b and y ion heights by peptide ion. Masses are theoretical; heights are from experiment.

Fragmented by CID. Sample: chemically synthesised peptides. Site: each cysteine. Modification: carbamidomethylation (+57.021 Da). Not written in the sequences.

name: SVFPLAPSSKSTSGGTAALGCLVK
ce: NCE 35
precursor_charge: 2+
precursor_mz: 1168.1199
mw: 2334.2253
peak_mz: [1905.011, 1791.927, 1759.922, 1720.890, 1646.838, 1623.837, 1575.801, 1536.805, 1504.764, 1449.773, 1321.678, 1289.674, 1234.646, 1202.642, 1133.598, 1124.604, 1101.594, 1095.067, 1075.070, 1046.566, 1045.533, 1014.562, 1001.536, 989.545, 932.523, 908.976, 896.467, 886.467, 880.465, 860.949, 831.476, 768.906, 760.439, 689.401, 615.350, 576.317, 544.313, 519.296, 431.229]
y: [2.0, 7.0, 5.0, 82.0, 2.0, 3.0, 6.0, 6.0, 1.0, 4.0, 18.0, 2.0, 6.0, 4.0, 9.0, 3.0, 3.0, 4.0, 45.0, 7.0, 1.0, 2.0, 100.0, 4.0, 2.0, 1.0, 14.0, 2.0, 2.0, 26.0, 3.0, 2.0, 5.0, 6.0, 8.0, 7.0, 2.0, 3.0, 1.0]
annotation: ["y20+", "y19+", "b19+", "y18+", "b18+", "y17+", "b17+", "y16+", "b16+", "y15+", "y14+", "b13+", "y13+", "b12+", "y12+", "y23++", "b11+", "b23++", "y22++", "y11+", "b22++", "b10+", "y21++", "y10+", "y9+", "b20++", "y19++", "b9+", "b19++", "y18++", "y8+", "y16++", "y7+", "y6+", "b6+", "y5+", "b5+", "y4+", "b4+"]

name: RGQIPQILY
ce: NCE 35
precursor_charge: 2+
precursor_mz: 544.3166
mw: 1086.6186
peak_mz: [906.552, 793.468, 680.384, 633.361, 536.308, 455.272, 453.780, 408.249, 397.238, 295.165, 182.081]
y: [16.0, 26.0, 6.0, 16.0, 6.0, 20.0, 100.0, 2.0, 27.0, 11.0, 7.0]
annotation: ["b8+", "b7+", "b6+", "y5+", "y4+", "b4+", "b8++", "y3+", "b7++", "y2+", "y1+"]

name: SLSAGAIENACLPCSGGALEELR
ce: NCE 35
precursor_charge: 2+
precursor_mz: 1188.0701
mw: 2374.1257
peak_mz: [1959.926, 1958.895, 1888.889, 1829.852, 1775.805, 1716.768, 1646.762, 1645.731, 1588.709, 1532.720, 1531.688, 1461.682, 1444.656, 1301.652, 1284.625, 1188.568, 1144.554, 1091.515, 1088.012, 1074.488, 1008.977, 944.948, 931.484, 914.458, 844.452, 843.421, 787.431, 766.863, 731.345, 730.409, 729.378, 659.372, 651.330, 600.335, 546.288, 487.251, 417.246, 416.214]
y: [12.6, 8.4, 11.6, 9.5, 50.5, 13.7, 50.5, 4.2, 6.3, 48.4, 9.5, 100.0, 17.9, 94.7, 3.2, 2.1, 5.3, 20.0, 25.3, 27.4, 18.9, 6.3, 54.7, 36.8, 50.5, 6.3, 26.3, 2.1, 7.4, 21.1, 8.4, 29.5, 2.1, 8.4, 23.2, 3.2, 20.0, 2.1]
annotation: ["y18+", "b20+", "y17+", "b19+", "y16+", "b18+", "y15+", "b17+", "b16+", "y14+", "b15+", "y13+", "b14+", "y12+", "b13+", "y11+", "y22++", "y10+", "y21++", "b11+", "y19++", "y17++", "y9+", "b10+", "y8+", "b9+", "y7+", "y14++", "y13++", "y6+", "b8+", "y5+", "y12++", "b7+", "y4+", "b6+", "y3+", "b5+"]